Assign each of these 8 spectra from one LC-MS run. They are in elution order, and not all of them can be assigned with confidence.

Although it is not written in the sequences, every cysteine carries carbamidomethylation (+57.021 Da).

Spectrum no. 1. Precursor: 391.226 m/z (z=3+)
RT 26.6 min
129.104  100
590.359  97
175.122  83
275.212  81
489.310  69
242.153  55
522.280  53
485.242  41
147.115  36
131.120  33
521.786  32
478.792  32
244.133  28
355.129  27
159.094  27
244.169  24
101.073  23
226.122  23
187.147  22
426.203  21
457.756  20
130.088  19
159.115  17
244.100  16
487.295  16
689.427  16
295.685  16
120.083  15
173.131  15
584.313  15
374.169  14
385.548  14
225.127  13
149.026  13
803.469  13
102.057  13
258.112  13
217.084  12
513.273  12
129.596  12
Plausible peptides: {"KLEQWDKPK": 0.98}
PTMs: none; Molecular formula: C54H86N14O15; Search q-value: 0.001
Matched peaks:
129.104  100 (y1-H2O)
590.359  97 (unknown)
175.122  83 (unknown)
275.212  81 (unknown)
489.310  69 (unknown)
242.153  55 (unknown)
522.280  53 (y8++)
485.242  41 (unknown)
147.115  36 (y1)
131.120  33 (unknown)
521.786  32 (unknown)
478.792  32 (unknown)
244.133  28 (unknown)
355.129  27 (unknown)
159.094  27 (immonium W)
244.169  24 (y2)
101.073  23 (immonium Q)
226.122  23 (unknown)
187.147  22 (unknown)
426.203  21 (unknown)
457.756  20 (unknown)
130.088  19 (y1-NH3)
159.115  17 (unknown)
244.100  16 (unknown)
487.295  16 (y4)
689.427  16 (unknown)
295.685  16 (unknown)
120.083  15 (unknown)
173.131  15 (unknown)
584.313  15 (unknown)
374.169  14 (unknown)
385.548  14 (precursor-NH3+++)
225.127  13 (unknown)
149.026  13 (unknown)
803.469  13 (unknown)
102.057  13 (immonium E)
258.112  13 (unknown)
217.084  12 (unknown)
513.273  12 (b8++)
129.596  12 (unknown)

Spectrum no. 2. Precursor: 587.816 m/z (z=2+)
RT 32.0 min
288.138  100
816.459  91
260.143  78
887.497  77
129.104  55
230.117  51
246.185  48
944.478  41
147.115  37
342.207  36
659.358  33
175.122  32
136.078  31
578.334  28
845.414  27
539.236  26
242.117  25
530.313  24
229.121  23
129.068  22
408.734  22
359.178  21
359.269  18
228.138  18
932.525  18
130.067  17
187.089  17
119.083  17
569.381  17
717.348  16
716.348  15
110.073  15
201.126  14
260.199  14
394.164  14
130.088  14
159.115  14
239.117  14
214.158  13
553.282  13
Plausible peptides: {"TWAPETDKVK": 0.90}
PTMs: none; Molecular formula: C53H83N13O17; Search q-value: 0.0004
Matched peaks:
288.138  100 (b2)
816.459  91 (y7)
260.143  78 (a2)
887.497  77 (y8)
129.104  55 (y1-H2O)
230.117  51 (unknown)
246.185  48 (y2)
944.478  41 (unknown)
147.115  37 (y1)
342.207  36 (unknown)
659.358  33 (unknown)
175.122  32 (unknown)
136.078  31 (unknown)
578.334  28 (unknown)
845.414  27 (unknown)
539.236  26 (unknown)
242.117  25 (unknown)
530.313  24 (unknown)
229.121  23 (unknown)
129.068  22 (unknown)
408.734  22 (y7++)
359.178  21 (b3)
359.269  18 (unknown)
228.138  18 (unknown)
932.525  18 (unknown)
130.067  17 (unknown)
187.089  17 (unknown)
119.083  17 (unknown)
569.381  17 (unknown)
717.348  16 (unknown)
716.348  15 (unknown)
110.073  15 (unknown)
201.126  14 (unknown)
260.199  14 (unknown)
394.164  14 (unknown)
130.088  14 (y1-NH3)
159.115  14 (unknown)
239.117  14 (unknown)
214.158  13 (unknown)
553.282  13 (unknown)

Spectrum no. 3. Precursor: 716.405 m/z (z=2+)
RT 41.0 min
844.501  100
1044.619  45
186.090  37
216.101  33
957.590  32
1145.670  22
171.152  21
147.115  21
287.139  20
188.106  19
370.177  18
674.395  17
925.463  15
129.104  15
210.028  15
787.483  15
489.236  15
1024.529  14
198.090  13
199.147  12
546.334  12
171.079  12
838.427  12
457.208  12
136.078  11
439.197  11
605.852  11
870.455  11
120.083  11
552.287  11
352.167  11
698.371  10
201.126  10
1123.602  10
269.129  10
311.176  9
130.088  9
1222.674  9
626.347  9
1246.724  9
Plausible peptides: {"ANTTSIGLQNTAIK": 0.99}
PTMs: none; Molecular formula: C60H106N18O22; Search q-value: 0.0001
Matched peaks:
844.501  100 (y8)
1044.619  45 (y10)
186.090  37 (b2)
216.101  33 (internal-NT)
957.590  32 (y9)
1145.670  22 (y11)
171.152  21 (unknown)
147.115  21 (y1)
287.139  20 (b3)
188.106  19 (internal-NT-CO)
370.177  18 (b4-H2O)
674.395  17 (y6)
925.463  15 (unknown)
129.104  15 (y1-H2O)
210.028  15 (unknown)
787.483  15 (y7)
489.236  15 (unknown)
1024.529  14 (unknown)
198.090  13 (internal-NT-H2O)
199.147  12 (unknown)
546.334  12 (y5)
171.079  12 (unknown)
838.427  12 (unknown)
457.208  12 (b5-H2O)
136.078  11 (unknown)
439.197  11 (unknown)
605.852  11 (unknown)
870.455  11 (unknown)
120.083  11 (unknown)
552.287  11 (unknown)
352.167  11 (unknown)
698.371  10 (unknown)
201.126  10 (internal-SI)
1123.602  10 (unknown)
269.129  10 (b3-H2O)
311.176  9 (unknown)
130.088  9 (y1-NH3)
1222.674  9 (unknown)
626.347  9 (unknown)
1246.724  9 (y12)

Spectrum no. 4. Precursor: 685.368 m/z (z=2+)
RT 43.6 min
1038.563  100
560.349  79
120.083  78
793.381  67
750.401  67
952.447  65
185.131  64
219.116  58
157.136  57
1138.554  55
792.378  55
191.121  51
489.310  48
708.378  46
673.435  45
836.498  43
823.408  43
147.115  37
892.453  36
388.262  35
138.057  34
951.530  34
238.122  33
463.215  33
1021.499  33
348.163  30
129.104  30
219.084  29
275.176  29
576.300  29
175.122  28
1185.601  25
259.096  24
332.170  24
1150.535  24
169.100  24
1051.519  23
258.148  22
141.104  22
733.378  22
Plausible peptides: {"IAM[Oxidation]SDYIATLQK": 0.99}
PTMs: oxidation on M3; Molecular formula: C60H100N14O20S; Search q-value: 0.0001
Matched peaks:
1038.563  100 (y9)
560.349  79 (y5)
120.083  78 (unknown)
793.381  67 (unknown)
750.401  67 (unknown)
952.447  65 (unknown)
185.131  64 (b2)
219.116  58 (unknown)
157.136  57 (a2)
1138.554  55 (unknown)
792.378  55 (b7-H2O)
191.121  51 (unknown)
489.310  48 (y4)
708.378  46 (unknown)
673.435  45 (y6)
836.498  43 (y7)
823.408  43 (unknown)
147.115  37 (y1)
892.453  36 (unknown)
388.262  35 (y3)
138.057  34 (unknown)
951.530  34 (y8)
238.122  33 (unknown)
463.215  33 (unknown)
1021.499  33 (unknown)
348.163  30 (unknown)
129.104  30 (y1-H2O)
219.084  29 (unknown)
275.176  29 (y2)
576.300  29 (unknown)
175.122  28 (unknown)
1185.601  25 (y10)
259.096  24 (unknown)
332.170  24 (b3)
1150.535  24 (unknown)
169.100  24 (unknown)
1051.519  23 (unknown)
258.148  22 (y2-NH3)
141.104  22 (unknown)
733.378  22 (unknown)
Probable second peptide in the scan: QHVLSGQPASVEDGEFLSR, charge 3, m/z 686.02; its peaks: 175.12 = y1, 708.38 = y6, 750.40 = b7, 823.41 = y7, 952.45 = y8, 1051.52 = y9, 1138.55 = y10

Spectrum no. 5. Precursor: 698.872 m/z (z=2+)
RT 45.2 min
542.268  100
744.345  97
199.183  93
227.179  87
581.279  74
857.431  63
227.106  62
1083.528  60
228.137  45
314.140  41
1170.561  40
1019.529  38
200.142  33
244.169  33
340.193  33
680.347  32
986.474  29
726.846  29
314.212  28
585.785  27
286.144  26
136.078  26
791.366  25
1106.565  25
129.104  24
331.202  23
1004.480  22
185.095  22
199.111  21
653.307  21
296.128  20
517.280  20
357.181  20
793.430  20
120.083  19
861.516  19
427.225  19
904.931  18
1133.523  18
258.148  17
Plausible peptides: {"LLSPELYGTM[Oxidation]TR": 0.99}
PTMs: oxidation on M10; Molecular formula: C61H101N15O20S; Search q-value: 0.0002
Matched peaks:
542.268  100 (y9++)
744.345  97 (y6)
199.183  93 (a2)
227.179  87 (b2)
581.279  74 (y5)
857.431  63 (y7)
227.106  62 (internal-PE)
1083.528  60 (y9)
228.137  45 (unknown)
314.140  41 (internal-SPE)
1170.561  40 (y10)
1019.529  38 (y9-CH4SO)
200.142  33 (unknown)
244.169  33 (unknown)
340.193  33 (internal-PEL)
680.347  32 (y6-CH4SO)
986.474  29 (y8)
726.846  29 (unknown)
314.212  28 (b3)
585.785  27 (y10++)
286.144  26 (unknown)
136.078  26 (immonium Y)
791.366  25 (unknown)
1106.565  25 (y10-CH4SO)
129.104  24 (unknown)
331.202  23 (unknown)
1004.480  22 (unknown)
185.095  22 (internal-SP)
199.111  21 (internal-PE-CO)
653.307  21 (unknown)
296.128  20 (internal-SPE-H2O)
517.280  20 (y5-CH4SO)
357.181  20 (unknown)
793.430  20 (y7-CH4SO)
120.083  19 (unknown)
861.516  19 (unknown)
427.225  19 (internal-LSPE)
904.931  18 (unknown)
1133.523  18 (unknown)
258.148  17 (unknown)
Probable second peptide in the scan: DGINLEFTAENDSDNKSPK, charge 3, m/z 698.67; its peaks: 244.17 = y2, 286.14 = b3, 331.20 = y3, 1004.48 = y9, 1133.52 = y10

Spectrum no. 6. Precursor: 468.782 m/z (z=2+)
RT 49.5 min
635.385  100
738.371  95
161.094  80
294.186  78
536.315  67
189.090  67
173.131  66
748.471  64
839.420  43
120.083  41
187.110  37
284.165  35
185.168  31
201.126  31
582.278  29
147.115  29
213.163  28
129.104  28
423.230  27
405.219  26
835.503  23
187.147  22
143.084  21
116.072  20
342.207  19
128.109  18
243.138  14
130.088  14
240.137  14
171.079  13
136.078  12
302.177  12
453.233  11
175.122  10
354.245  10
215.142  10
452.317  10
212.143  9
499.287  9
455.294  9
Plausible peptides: {"TSIVIEFK": 0.99}
PTMs: none; Molecular formula: C44H73N9O13; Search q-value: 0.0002
Matched peaks:
635.385  100 (y5)
738.371  95 (unknown)
161.094  80 (a2)
294.186  78 (y2)
536.315  67 (y4)
189.090  67 (b2)
173.131  66 (internal-SI-CO)
748.471  64 (y6)
839.420  43 (unknown)
120.083  41 (immonium F)
187.110  37 (unknown)
284.165  35 (b3-H2O)
185.168  31 (internal-IV-CO)
201.126  31 (internal-SI)
582.278  29 (unknown)
147.115  29 (y1)
213.163  28 (internal-IV)
129.104  28 (y1-H2O)
423.230  27 (y3)
405.219  26 (y3-H2O)
835.503  23 (y7)
187.147  22 (unknown)
143.084  21 (unknown)
116.072  20 (unknown)
342.207  19 (internal-VIE)
128.109  18 (unknown)
243.138  14 (internal-IE)
130.088  14 (y1-NH3)
240.137  14 (unknown)
171.079  13 (b2-H2O)
136.078  12 (unknown)
302.177  12 (b3)
453.233  11 (unknown)
175.122  10 (unknown)
354.245  10 (unknown)
215.142  10 (internal-IE-CO)
452.317  10 (unknown)
212.143  9 (unknown)
499.287  9 (unknown)
455.294  9 (internal-IVIE)

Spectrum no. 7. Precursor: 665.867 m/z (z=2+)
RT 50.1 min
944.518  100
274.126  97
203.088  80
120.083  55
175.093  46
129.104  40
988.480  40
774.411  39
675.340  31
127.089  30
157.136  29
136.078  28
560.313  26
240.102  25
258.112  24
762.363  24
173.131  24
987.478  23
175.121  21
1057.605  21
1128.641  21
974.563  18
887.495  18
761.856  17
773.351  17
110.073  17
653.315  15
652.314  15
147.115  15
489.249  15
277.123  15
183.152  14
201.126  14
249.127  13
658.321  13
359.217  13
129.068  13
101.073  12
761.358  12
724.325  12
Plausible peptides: {"AMAIGLVDGNEIK": 0.99}
PTMs: none; Molecular formula: C57H99N15O19S; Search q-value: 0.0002
Matched peaks:
944.518  100 (y9)
274.126  97 (b3)
203.088  80 (b2)
120.083  55 (unknown)
175.093  46 (a2)
129.104  40 (y1-H2O)
988.480  40 (unknown)
774.411  39 (y7)
675.340  31 (y6)
127.089  30 (unknown)
157.136  29 (unknown)
136.078  28 (unknown)
560.313  26 (y5)
240.102  25 (unknown)
258.112  24 (unknown)
762.363  24 (unknown)
173.131  24 (unknown)
987.478  23 (unknown)
175.121  21 (unknown)
1057.605  21 (y10)
1128.641  21 (y11)
974.563  18 (unknown)
887.495  18 (y8)
761.856  17 (unknown)
773.351  17 (unknown)
110.073  17 (unknown)
653.315  15 (unknown)
652.314  15 (unknown)
147.115  15 (y1)
489.249  15 (unknown)
277.123  15 (unknown)
183.152  14 (unknown)
201.126  14 (unknown)
249.127  13 (unknown)
658.321  13 (unknown)
359.217  13 (unknown)
129.068  13 (unknown)
101.073  12 (unknown)
761.358  12 (unknown)
724.325  12 (unknown)

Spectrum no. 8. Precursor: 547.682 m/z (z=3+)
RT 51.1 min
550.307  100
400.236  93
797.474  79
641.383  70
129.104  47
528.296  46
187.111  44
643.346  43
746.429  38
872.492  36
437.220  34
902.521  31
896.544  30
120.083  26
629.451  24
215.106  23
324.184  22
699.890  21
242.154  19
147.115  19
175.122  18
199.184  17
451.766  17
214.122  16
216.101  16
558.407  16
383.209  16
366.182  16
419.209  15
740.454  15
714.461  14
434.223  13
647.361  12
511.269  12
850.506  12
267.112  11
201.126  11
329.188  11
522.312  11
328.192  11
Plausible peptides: {"GGVVNKLTSGVAGLLKK": 0.60}
Matched peaks:
550.307  100 (unknown)
400.236  93 (unknown)
797.474  79 (unknown)
641.383  70 (unknown)
129.104  47 (unknown)
528.296  46 (unknown)
187.111  44 (unknown)
643.346  43 (unknown)
746.429  38 (unknown)
872.492  36 (unknown)
437.220  34 (unknown)
902.521  31 (unknown)
896.544  30 (unknown)
120.083  26 (unknown)
629.451  24 (unknown)
215.106  23 (unknown)
324.184  22 (unknown)
699.890  21 (unknown)
242.154  19 (unknown)
147.115  19 (y1)
175.122  18 (unknown)
199.184  17 (unknown)
451.766  17 (unknown)
214.122  16 (b3)
216.101  16 (unknown)
558.407  16 (y5)
383.209  16 (unknown)
366.182  16 (unknown)
419.209  15 (unknown)
740.454  15 (unknown)
714.461  14 (y14++)
434.223  13 (unknown)
647.361  12 (unknown)
511.269  12 (unknown)
850.506  12 (unknown)
267.112  11 (unknown)
201.126  11 (unknown)
329.188  11 (unknown)
522.312  11 (unknown)
328.192  11 (unknown)

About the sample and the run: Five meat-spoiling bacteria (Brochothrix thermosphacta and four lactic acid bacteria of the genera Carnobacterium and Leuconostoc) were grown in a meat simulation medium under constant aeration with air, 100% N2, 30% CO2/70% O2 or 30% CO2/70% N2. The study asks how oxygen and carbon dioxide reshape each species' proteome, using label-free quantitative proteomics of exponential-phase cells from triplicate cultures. Conditions of this sample: material: bacterial cells; medium: meat simulation medium; time: exponential growth phase. Enzyme used for proteolysis: trypsin. Fragmentation by HCD; spectra measured on Q Exactive HF-X.